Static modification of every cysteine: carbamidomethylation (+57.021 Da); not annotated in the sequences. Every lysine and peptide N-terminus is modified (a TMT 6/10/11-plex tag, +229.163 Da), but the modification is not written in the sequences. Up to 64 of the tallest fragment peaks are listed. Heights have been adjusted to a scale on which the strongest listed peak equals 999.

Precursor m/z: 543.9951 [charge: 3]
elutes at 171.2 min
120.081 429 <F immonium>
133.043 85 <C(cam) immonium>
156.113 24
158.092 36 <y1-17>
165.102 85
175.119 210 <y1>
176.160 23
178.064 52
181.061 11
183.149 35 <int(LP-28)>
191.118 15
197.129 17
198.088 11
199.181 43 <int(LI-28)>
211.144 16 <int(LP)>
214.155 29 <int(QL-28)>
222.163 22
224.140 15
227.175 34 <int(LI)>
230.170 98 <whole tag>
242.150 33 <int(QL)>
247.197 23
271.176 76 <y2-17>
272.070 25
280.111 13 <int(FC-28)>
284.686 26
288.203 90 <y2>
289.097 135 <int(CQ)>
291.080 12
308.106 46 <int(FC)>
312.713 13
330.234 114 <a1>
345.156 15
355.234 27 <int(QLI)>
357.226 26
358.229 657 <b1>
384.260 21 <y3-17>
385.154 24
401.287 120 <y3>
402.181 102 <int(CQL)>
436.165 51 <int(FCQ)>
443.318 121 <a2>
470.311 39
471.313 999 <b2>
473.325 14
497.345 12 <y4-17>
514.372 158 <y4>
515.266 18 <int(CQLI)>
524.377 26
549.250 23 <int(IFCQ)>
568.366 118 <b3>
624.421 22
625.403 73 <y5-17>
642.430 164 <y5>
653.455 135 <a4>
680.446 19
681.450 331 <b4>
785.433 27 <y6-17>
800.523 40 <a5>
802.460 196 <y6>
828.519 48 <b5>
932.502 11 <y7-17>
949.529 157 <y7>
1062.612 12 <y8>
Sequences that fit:
1. QLPIFCQLILR (secure, 99%)
Chemical formula: C73[13C]4H129N18[15N]O17S
Error: -0.3 ppm
Share of listed intensity explained: 90%
Bond coverage: 10 of 10
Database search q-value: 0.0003
Organism: Homo sapiens
Precursor neutral mass: 1628.963 Da

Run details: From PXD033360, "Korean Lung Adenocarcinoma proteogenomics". In terms of species, the sample is from Homo sapiens. Proteogenomic study of lung adenocarcinoma in never-smokers lacking EGFR and ALK alterations, integrating genome, transcriptome and TMT-based proteome and phosphoproteome of tumors and adjacent normal tissue. Tumors were classified into proliferation, immune, angiogenesis and metabolism subgroups with distinct outcomes. Each run is one high-pH fraction of a TMT 10-plex set mixing several patients' samples. Recorded for this sample: material: lung tissue; clinical group: never-smoker lung adenocarcinoma without EGFR or ALK alteration; extract: tryptic peptides, high-pH reversed-phase fraction, global proteome; fraction: 6. For digestion, trypsin was used. Mass spectrometer: Q Exactive. Fragmentation method: HCD.